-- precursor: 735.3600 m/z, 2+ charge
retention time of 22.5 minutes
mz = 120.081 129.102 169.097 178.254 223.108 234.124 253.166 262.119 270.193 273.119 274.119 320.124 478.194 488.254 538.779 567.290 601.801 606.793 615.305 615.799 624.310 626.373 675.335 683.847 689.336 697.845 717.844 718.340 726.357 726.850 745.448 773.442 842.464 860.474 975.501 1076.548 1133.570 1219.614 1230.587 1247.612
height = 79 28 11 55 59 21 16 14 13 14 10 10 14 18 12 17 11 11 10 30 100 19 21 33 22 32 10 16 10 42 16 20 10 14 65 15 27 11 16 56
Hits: {"LRKNNFSDTGNFG": "99%"}
Calculated monoisotopic mass: 1468.7059 Da | Precursor error: -0.3 ppm | Organism: Homo sapiens | Neutral mass: 1468.705 Da | Termini: one end was not made by the enzyme | Order not shown by the fragments: L1-R2, K3-N5
What each peak is:
mz,ion
223.108,y2
270.193,b2
626.373,b5
773.442,b6
860.474,b7
975.501,b8
488.254,b8(2+)
1076.548,b9
538.779,b9(2+)
1133.570,b10
567.290,b10(2+)
1247.612,b11
624.310,b11(2+)
697.845,b12(2+)
320.124,y3-NH3
478.194,y5-NH3
253.166,b2-NH3
842.464,b7-H2O
1230.587,b11-NH3
615.305,b11-H2O(2+)
615.799,b11-NH3(2+)
689.336,b12-NH3(2+)
745.448,a6
1219.614,a11
726.357,precursor-H2O(2+)
726.850,precursor-NH3(2+)
234.124,int(NF-CO)
262.119,int(NF)
273.119,int(TGN)
120.081,imm(F)

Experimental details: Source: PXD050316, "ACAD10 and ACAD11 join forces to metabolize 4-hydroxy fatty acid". The sample analysed here came from Homo sapiens. Conditions of this sample: material: cell lysate affinity pull-down; extract: anti-HA pull-down. Protease used: Glu-C. The fragmentation method was HCD, and the measurements were made on Orbitrap Fusion Lumos.